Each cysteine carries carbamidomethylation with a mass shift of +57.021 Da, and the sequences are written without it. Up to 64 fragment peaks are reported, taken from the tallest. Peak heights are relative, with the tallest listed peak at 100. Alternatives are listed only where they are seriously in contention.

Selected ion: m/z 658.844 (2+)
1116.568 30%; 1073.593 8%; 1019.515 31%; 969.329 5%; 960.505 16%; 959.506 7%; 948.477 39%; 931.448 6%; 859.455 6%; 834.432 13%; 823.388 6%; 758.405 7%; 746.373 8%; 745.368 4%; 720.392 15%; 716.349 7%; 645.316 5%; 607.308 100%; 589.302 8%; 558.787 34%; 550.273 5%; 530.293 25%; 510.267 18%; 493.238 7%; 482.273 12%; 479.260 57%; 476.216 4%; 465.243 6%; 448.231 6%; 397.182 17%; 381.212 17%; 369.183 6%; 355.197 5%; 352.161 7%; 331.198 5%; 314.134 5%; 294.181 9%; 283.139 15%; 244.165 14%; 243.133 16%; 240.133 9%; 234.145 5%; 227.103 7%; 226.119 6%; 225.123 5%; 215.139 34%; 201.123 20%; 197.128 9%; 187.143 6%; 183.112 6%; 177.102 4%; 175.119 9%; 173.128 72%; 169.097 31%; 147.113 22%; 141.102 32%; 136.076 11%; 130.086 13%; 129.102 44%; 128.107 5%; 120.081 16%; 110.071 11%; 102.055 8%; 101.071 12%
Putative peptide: TVPANNLPESFK
Probability correct: 99%
Could also be: n/a
Calculated mass: 1315.6772 Da | Share of listed intensity explained: 64% | Backbone bonds with an ion: 9 of 11 | Cleavage: one end was not made by the enzyme | Order not shown by the fragments: T1-V2, P8-E9
Labelled peaks: E immonium at 102.055, F immonium at 120.081, y1-H2O at 129.102, y1-NH3 at 130.086, int PA-CO at 141.102, y1 at 147.113, int PA at 169.097, a2 at 173.128, b2-H2O at 183.112, int VP at 197.128, b2 at 201.123, int PE at 227.103, int PAN at 283.139, y2 at 294.181, int PES at 314.134, y3 at 381.212, int PANN at 397.182, b5-H2O at 465.243, int PANNL at 510.267, y10-NH3 2+ at 550.273, y10 2+ at 558.787, y5-H2O at 589.302, y5 at 607.308, y6 at 720.392, y7 at 834.432, y8-NH3 at 931.448, y8 at 948.477, y9 at 1019.515, y10 at 1116.568

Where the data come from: Sampled organism(s): Mytilus edulis. Sample details: material: digestive gland mitochondria; extract: phosphoprotein enrichment; treatment: hypoxia-reoxygenation (10 min anoxia, 15 min reoxygenation). The digesting enzyme was trypsin. Instrument of acquisition: Q Exactive.